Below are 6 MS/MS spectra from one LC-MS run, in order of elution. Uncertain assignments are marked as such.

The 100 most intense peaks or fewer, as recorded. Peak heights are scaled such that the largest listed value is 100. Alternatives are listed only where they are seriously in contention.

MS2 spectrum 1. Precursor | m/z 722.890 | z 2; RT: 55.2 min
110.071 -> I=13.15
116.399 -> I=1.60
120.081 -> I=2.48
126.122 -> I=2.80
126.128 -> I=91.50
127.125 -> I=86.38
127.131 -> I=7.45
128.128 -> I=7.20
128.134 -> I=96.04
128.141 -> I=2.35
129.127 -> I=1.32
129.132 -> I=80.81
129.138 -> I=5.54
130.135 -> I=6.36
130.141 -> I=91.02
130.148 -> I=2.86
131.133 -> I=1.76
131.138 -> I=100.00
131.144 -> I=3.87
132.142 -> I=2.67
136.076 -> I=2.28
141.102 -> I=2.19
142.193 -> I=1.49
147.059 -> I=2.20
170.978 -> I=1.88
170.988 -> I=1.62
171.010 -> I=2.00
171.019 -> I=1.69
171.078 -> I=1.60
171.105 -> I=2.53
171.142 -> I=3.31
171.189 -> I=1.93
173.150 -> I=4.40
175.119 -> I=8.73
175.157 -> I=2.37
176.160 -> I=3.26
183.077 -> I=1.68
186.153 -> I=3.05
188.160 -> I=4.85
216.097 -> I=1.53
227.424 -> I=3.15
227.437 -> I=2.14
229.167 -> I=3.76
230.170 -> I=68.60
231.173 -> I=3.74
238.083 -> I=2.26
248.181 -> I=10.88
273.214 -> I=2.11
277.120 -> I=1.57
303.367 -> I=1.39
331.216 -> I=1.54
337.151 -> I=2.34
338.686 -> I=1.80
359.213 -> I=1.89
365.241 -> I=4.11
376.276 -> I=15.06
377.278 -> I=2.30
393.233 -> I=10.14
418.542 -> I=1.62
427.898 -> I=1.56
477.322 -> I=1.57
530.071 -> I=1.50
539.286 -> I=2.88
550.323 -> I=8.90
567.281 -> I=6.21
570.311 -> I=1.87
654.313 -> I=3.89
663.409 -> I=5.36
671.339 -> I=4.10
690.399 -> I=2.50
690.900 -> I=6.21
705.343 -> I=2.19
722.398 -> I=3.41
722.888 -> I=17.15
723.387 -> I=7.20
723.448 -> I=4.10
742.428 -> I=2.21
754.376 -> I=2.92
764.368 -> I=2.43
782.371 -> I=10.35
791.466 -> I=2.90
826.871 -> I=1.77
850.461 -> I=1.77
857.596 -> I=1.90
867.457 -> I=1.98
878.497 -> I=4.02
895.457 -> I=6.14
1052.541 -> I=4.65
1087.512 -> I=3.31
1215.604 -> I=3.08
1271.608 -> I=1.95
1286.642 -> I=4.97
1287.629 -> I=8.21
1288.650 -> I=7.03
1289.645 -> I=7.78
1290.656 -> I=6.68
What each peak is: y1 +K[+229.1629] (376.276), y2 +C[+71.0371] (550.323), y3 +L (663.409), y4 +Q (791.466), y5 +S (878.497), y6 +C[+71.0371] (1052.541), b1 +[+229.1629]-Y (393.233), b2 +C[+71.0371] (567.281), b3 +S (654.313), b4 +Q (782.371), b5 +L (895.457), b4-18 (764.368), a1 (365.241), a2 (539.286), a4 (754.376), a5 (867.457), precursor^2 (722.888), immonium Y (136.076), whole tag (230.170), reporter ion (126.122), reporter ion (126.128), reporter ion (127.125), reporter ion (127.131), reporter ion (128.128), reporter ion (128.134), reporter ion (128.141), reporter ion (129.127), reporter ion (129.132), reporter ion (129.138), reporter ion (130.135), reporter ion (130.141), reporter ion (130.148), reporter ion (131.133), reporter ion (131.138), reporter ion (131.144), reporter ion 13C (132.142), whole tag 13C (231.173), y1 13C (377.278), precursor^2 13C (723.387)
Likeliest peptide: [+229.1629]-YC[+71.0371]SQLC[+71.0371]K[+229.1629]
ID confidence: high, 90%
Neutral mass: 1443.765 Da

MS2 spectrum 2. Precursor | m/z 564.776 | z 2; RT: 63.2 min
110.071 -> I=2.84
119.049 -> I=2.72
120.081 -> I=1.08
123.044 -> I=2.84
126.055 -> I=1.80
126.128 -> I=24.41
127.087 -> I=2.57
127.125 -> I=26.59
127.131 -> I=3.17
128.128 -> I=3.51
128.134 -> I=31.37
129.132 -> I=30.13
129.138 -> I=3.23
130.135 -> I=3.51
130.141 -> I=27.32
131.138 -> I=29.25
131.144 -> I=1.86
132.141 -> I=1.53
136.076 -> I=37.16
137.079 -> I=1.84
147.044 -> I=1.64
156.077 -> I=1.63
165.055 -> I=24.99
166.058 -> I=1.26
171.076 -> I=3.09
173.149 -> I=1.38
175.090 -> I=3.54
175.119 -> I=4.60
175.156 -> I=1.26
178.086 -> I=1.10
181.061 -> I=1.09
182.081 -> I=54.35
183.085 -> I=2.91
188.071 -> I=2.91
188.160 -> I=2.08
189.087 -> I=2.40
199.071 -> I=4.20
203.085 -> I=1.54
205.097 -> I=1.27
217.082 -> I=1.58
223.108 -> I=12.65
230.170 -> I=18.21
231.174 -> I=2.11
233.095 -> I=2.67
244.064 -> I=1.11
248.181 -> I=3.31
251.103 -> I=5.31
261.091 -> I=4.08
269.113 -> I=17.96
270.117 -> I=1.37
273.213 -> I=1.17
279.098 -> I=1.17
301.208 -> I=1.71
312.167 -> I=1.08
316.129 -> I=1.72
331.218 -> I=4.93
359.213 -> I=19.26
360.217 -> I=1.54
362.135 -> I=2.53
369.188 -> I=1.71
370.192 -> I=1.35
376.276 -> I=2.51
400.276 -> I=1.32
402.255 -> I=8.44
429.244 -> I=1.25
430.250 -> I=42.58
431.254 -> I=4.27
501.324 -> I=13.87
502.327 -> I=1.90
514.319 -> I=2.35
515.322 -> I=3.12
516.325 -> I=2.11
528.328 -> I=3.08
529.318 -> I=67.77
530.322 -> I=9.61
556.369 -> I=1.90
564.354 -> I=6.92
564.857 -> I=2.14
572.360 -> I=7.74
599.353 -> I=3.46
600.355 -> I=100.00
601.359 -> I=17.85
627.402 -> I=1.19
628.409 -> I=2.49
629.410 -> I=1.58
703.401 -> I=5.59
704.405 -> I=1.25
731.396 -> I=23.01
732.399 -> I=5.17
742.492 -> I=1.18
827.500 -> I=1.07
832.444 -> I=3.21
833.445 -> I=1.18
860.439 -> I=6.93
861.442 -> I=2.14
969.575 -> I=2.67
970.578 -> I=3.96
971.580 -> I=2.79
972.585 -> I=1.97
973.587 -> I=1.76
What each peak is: y1 +Y (182.081), y2 +S (269.113), b1 +[+229.1629]-E (359.213), b2 +A (430.250), b3 +V (529.318), b4 +A (600.355), b5 +M (731.396), b6 +E (860.439), y2-18 (251.103), a1 (331.218), a2 (402.255), a3 (501.324), a4 (572.360), a5 (703.401), a6 (832.444), int AM-28 (175.090), int ES-28 (189.087), int ES-18 (199.071), int AM (203.085), int ES (217.082), int ME-28 (233.095), int ME (261.091), immonium Y (136.076), whole tag (230.170), reporter ion (126.128), reporter ion (127.125), reporter ion (127.131), reporter ion (128.128), reporter ion (128.134), reporter ion (129.132), reporter ion (129.138), reporter ion (130.135), reporter ion (130.141), reporter ion (131.138), reporter ion (131.144), reporter ion 13C (132.141), immonium Y 13C (137.079), y1 13C (183.085), whole tag 13C (231.174), y2 13C (270.117), b1 13C (360.217), b2 13C (431.254), a3 13C (502.327), b3 13C (530.322), b4 13C (601.359), a5 13C (704.405), b5 13C (732.399), a6 13C (833.445), b6 13C (861.442)
Likeliest peptide: [+229.1629]-EAVAMESY
ID confidence: very high, 99%
Modifications: a TMT 6/10/11-plex tag on the N-terminus | Share of listed intensity explained: 83% | Cleavages seen: 7 of 7 | Neutral mass: 1127.537 Da

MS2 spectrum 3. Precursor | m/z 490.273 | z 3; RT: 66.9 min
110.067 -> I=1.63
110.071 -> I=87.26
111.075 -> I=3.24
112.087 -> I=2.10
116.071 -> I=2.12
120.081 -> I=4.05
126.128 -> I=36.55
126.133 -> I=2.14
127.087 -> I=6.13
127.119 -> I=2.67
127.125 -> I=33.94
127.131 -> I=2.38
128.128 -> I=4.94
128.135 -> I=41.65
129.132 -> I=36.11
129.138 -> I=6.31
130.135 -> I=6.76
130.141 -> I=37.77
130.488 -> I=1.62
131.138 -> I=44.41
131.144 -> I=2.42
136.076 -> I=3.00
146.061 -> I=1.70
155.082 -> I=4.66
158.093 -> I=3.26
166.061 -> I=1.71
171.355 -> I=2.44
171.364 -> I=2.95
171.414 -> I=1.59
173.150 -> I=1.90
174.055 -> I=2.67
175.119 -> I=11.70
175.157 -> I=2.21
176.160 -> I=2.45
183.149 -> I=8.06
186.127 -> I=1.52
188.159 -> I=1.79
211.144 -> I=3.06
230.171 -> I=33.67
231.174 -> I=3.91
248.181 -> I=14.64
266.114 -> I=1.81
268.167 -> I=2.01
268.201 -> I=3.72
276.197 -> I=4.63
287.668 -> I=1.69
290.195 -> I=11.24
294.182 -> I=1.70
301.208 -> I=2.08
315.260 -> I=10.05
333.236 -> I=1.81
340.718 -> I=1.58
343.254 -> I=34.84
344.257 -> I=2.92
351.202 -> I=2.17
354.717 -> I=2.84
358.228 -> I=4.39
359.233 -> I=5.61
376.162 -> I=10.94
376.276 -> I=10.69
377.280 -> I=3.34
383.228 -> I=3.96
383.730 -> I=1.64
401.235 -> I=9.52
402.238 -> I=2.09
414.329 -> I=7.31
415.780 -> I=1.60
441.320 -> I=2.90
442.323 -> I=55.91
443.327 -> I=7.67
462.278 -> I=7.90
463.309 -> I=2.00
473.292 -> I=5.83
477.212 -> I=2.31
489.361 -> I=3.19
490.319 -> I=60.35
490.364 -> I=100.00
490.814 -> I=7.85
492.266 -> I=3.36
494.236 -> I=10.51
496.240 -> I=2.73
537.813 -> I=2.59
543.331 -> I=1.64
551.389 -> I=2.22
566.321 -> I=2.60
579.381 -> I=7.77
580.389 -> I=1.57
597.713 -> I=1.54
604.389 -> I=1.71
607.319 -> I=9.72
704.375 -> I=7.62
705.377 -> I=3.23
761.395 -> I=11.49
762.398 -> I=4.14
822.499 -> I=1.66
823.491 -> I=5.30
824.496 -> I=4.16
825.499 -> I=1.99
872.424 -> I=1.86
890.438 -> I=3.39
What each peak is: y1 +R (175.119), y3 +TW[+31.9898] (494.236), y4 +L (607.319), y5 +P (704.375), y6 +G (761.395), y7 +E (890.438), b1 +[+229.1629]-L (343.254), b2 +V (442.323), b3 +H (579.381), b3^2 (290.195), b4^2 +E (354.717), b5^2 +G (383.228), y1-17 (158.093), y2-17 (376.162), y3-17 (477.212), y7-18 (872.424), a1 (315.260), a2 (414.329), a3 (551.389), int GP-28 (127.087), int GP (155.082), int PL-28 (183.149), int PL (211.144), int GPL (268.167), immonium H (110.071), immonium R-17 (112.087), whole tag (230.171), reporter ion (126.128), reporter ion (126.133), reporter ion (127.119), reporter ion (127.125), reporter ion (127.131), reporter ion (128.128), reporter ion (128.135), reporter ion (129.132), reporter ion (129.138), reporter ion (130.135), reporter ion (130.141), reporter ion (131.138), reporter ion (131.144), immonium H 13C (111.075), whole tag 13C (231.174), b1 13C (344.257), b5^2 13C (383.730), b2 13C (443.327), b3 13C (580.389), y5 13C (705.377), y6 13C (762.398)
Likeliest peptide: [+229.1629]-LVHEGPLTW[+31.9898]R
ID confidence: high, 90%
Modifications: a TMT 6/10/11-plex tag on the N-terminus and dioxidation on W9 | Share of listed intensity explained: 66% | Cleavages seen: 8 of 9 | Neutral mass: 1467.797 Da

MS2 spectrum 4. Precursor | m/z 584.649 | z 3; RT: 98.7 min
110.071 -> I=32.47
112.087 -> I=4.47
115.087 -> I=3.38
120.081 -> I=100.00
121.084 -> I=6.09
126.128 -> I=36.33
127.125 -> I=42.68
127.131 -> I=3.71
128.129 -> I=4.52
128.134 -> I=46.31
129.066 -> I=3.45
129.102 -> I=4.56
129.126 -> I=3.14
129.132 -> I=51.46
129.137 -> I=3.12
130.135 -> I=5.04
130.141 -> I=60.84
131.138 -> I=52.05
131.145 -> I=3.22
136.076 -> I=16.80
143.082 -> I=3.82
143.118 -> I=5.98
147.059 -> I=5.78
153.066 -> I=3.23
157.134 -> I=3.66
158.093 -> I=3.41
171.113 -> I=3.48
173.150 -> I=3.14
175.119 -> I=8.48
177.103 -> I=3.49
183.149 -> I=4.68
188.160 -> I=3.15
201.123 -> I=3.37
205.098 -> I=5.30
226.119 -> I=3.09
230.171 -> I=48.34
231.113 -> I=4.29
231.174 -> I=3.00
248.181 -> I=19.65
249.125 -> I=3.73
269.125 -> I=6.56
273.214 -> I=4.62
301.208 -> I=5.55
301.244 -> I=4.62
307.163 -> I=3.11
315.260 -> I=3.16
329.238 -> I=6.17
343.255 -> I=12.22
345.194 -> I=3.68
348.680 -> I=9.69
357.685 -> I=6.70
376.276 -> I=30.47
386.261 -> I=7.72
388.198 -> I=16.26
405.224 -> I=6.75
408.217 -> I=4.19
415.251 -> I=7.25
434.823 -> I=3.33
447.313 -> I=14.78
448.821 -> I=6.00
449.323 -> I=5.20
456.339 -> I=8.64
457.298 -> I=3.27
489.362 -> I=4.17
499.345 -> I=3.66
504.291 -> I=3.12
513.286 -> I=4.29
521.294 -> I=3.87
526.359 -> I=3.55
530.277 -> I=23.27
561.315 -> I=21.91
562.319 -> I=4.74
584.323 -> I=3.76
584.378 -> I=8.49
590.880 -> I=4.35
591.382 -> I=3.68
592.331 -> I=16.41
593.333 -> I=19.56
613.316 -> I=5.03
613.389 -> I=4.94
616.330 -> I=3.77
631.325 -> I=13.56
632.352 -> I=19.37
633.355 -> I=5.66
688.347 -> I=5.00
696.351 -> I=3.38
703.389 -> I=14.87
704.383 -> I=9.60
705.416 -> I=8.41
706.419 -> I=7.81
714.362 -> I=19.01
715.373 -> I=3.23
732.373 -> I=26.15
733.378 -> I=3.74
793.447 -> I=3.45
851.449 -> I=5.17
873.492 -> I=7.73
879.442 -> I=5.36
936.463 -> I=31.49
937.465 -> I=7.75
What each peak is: y1 +R (175.119), y3 +FT[-18.0106] (405.224), y4 +V (504.291), y5 +G (561.315), y6 +A (632.352), y7 +A (703.389), y9 +GL (873.492), b1 +[+229.1629]-A (301.208), b2 +N (415.251), b3 +D (530.277), b4 +T (631.325), b5 +T (732.373), b6 +F (879.442), b7 +G (936.463), y1-17 (158.093), y3-17 (388.198), b4-18 (613.316), b5-18 (714.362), a1 (273.214), a5 (704.383), a6 (851.449), int AA-28 (115.087), int AG (129.066), int AA (143.082), int GL-28 (143.118), int GL (171.113), int FG-28 (177.103), int FG (205.098), int FT[-18.0106] (231.113), int TF (249.125), immonium R-17 (112.087), immonium F (120.081), whole tag (230.171), reporter ion (126.128), reporter ion (127.125), reporter ion (127.131), reporter ion (128.129), reporter ion (128.134), reporter ion (129.126), reporter ion (129.132), reporter ion (129.137), reporter ion (130.135), reporter ion (130.141), reporter ion (131.138), reporter ion (131.145), immonium F 13C (121.084), whole tag 13C (231.174), y5 13C (562.319), y6 13C (633.355), b5 13C (733.378), b7 13C (937.465)
Likeliest peptide: [+229.1629]-ANDTTFGLAAGVFT[-18.0106]R
ID confidence: high, 90%
Modifications: a TMT 6/10/11-plex tag on the N-terminus and dehydration on T14 | Share of listed intensity explained: 69% | Cleavages seen: 13 of 14 | Neutral mass: 1750.925 Da

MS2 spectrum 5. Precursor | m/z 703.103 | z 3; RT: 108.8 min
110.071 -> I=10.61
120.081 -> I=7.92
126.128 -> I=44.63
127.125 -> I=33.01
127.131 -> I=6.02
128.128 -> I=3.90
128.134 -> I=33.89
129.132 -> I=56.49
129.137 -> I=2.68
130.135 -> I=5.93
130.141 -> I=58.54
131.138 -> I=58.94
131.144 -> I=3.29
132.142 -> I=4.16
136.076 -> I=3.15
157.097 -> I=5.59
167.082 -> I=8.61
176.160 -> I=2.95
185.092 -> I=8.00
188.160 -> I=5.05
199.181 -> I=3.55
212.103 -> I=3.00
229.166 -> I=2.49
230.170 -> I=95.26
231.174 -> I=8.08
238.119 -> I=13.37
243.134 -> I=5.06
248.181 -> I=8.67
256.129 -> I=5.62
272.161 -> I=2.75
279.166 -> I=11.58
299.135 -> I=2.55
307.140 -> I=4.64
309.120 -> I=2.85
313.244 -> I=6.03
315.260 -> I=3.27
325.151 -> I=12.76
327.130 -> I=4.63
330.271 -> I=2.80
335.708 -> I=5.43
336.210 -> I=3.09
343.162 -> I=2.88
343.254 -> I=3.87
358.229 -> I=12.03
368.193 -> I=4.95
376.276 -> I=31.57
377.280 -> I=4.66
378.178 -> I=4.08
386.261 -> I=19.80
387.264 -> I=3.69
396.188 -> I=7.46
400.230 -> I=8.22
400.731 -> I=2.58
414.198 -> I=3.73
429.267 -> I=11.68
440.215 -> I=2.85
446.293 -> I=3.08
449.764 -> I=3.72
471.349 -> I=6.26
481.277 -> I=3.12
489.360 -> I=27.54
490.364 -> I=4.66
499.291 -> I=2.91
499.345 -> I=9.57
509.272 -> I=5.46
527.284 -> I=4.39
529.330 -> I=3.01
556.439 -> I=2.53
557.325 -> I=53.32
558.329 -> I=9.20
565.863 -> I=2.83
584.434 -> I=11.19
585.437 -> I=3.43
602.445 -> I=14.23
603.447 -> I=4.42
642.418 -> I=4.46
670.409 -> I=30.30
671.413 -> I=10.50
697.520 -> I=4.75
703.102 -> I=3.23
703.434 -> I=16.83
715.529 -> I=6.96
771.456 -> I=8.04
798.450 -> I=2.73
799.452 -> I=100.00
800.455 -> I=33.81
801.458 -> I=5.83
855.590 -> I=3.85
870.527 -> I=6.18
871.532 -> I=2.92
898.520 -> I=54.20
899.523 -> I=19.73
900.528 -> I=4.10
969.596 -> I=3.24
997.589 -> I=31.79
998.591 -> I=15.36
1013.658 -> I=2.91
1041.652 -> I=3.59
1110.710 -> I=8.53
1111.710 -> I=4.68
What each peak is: y1 +K[+229.1629] (376.276), y2 +I (489.360), y3 +I (602.445), y4 +L (715.529), y6 +S[-18.0106]A (855.590), y8 +SA (1013.658), y9 +P (1110.710), b1 +[+229.1629]-Q (358.229), b2 +A (429.267), b3 +Q (557.325), b4 +I (670.409), b5 +E (799.452), b6 +V (898.520), b7 +V (997.589), y2-18 (471.349), y3-18 (584.434), y4-18 (697.520), a3 (529.330), a4 (642.418), a5 (771.456), a6 (870.527), a7 (969.596), precursor^3 (703.102), int PS-28 (157.097), int PS-18 (167.082), int PS (185.092), int AS[-18.0106]A (212.103), int PSA-18 (238.119), int IE (243.134), int PSA (256.129), int SAS[-18.0106]A (299.135), int PSAS[-18.0106] (325.151), int PSAS[-18.0106]A (396.188), int PSAS[-18.0106]AL (509.272), whole tag (230.170), reporter ion (126.128), reporter ion (127.125), reporter ion (127.131), reporter ion (128.128), reporter ion (128.134), reporter ion (129.132), reporter ion (129.137), reporter ion (130.135), reporter ion (130.141), reporter ion (131.138), reporter ion (131.144), reporter ion 13C (132.142), whole tag 13C (231.174), y1 13C (377.280), y2 13C (490.364), b3 13C (558.329), y3-18 13C (585.437), y3 13C (603.447), b4 13C (671.413), b5 13C (800.455), b5 13C2 (801.458), a6 13C (871.532), b6 13C (899.523), b6 13C2 (900.528), b7 13C (998.591), y9 13C (1111.710)
Likeliest peptide: [+229.1629]-QAQIEVVPSAS[-18.0106]ALIIK[+229.1629]
ID confidence: moderate, 80%
Next best: [+229.1629]-QAQIEVVPS[-18.0106]ASALIIK[+229.1629], very low, 10%
The fragments leave the site open.
Neutral mass: 2106.287 Da

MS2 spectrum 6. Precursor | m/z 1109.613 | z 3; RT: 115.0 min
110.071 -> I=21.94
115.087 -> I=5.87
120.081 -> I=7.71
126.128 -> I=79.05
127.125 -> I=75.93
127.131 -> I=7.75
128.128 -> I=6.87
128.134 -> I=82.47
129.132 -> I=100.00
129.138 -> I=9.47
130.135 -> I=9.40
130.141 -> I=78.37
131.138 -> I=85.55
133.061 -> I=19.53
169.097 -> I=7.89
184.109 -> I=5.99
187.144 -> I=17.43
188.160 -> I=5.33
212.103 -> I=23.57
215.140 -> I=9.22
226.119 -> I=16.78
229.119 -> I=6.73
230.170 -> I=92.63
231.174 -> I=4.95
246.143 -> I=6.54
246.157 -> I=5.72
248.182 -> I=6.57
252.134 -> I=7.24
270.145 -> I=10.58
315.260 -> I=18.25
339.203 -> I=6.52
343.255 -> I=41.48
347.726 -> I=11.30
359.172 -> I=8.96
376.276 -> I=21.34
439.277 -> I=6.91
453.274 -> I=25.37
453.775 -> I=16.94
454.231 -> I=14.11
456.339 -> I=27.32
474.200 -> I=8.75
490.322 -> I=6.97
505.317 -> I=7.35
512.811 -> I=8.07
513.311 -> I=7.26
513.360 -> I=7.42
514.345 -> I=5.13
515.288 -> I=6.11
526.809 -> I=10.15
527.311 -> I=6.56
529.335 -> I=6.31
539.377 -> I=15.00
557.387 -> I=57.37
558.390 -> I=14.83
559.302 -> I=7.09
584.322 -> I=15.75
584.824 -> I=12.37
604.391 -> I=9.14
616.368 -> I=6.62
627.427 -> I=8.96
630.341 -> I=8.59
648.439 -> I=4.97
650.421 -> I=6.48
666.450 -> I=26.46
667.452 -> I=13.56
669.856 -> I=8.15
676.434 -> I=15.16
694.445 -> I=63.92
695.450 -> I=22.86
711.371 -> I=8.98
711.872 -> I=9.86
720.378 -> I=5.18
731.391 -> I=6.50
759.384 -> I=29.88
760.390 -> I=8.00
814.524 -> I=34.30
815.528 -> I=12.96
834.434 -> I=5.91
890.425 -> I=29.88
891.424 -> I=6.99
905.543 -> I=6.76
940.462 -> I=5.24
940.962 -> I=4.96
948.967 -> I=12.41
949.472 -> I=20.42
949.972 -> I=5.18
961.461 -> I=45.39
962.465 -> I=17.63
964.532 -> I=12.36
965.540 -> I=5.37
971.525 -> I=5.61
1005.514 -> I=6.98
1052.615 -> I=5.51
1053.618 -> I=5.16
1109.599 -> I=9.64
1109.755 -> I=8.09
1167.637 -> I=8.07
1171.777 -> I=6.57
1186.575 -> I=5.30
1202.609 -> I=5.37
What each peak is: y1 +K[+229.1629] (376.276), y2 +E (505.317), y3 +V (604.391), y5 +PI (814.524), y6 +K[+229.1629] (1171.777), b4 (559.302), b5 +A (630.341), b6 +E (759.384), b7 +M (890.425), b8 +A (961.461), b10 +PQ (1186.575), a6 (731.391), immonium F (120.081), whole tag (230.170), reporter ion (126.128), reporter ion (127.125), reporter ion (127.131), reporter ion (128.128), reporter ion (128.134), reporter ion (129.132), reporter ion (129.138), reporter ion (130.135), reporter ion (130.141), reporter ion (131.138), whole tag 13C (231.174), b6 13C (760.390), y5 13C (815.528), b7 13C (891.424), b8 13C (962.465)
Likeliest peptide: [+229.1629]-GGTNAEMAPQIDYTVMVFK[+229.1629]PIVEK[+229.1629] via the M+1 peak
ID confidence: very high, 99%
Modifications: a TMT 6/10/11-plex tag on the N-terminus, a TMT 6/10/11-plex tag on K19 and a TMT 6/10/11-plex tag on K24 | Share of listed intensity explained: 51% | Cleavages seen: 11 of 23 | Neutral mass: 3325.817 Da (M+1 peak)

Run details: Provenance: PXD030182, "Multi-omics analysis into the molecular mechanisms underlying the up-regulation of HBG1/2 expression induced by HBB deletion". Sample species: Homo sapiens. Experimental condition: strain: HUDEP2; material: cells; mixed conditions: wild type and HBB knockout. Digested with trypsin. The measurements used LTQ Orbitrap as the mass spectrometer and HCD for fragmentation.